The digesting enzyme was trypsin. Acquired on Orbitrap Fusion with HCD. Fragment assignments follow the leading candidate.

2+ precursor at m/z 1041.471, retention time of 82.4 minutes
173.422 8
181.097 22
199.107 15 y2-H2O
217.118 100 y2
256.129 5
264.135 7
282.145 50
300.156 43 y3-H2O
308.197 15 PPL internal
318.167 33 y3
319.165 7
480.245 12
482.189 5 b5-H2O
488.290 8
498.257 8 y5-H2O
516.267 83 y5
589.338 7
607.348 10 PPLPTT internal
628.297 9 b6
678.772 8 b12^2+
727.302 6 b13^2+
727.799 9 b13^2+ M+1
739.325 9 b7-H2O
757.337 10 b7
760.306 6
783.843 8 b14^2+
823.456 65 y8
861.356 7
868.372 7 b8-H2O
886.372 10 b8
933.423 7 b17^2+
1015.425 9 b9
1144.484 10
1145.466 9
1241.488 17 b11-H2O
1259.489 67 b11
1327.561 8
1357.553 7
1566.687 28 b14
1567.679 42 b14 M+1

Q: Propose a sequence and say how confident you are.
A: GPDETKEEEEDPPLPTTPT
Confidence: firm, 99%

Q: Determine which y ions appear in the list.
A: y2, y3, y5 and y8.

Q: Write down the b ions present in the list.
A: b6, b7, b8, b9, b11, b12, b13, b14 and b17.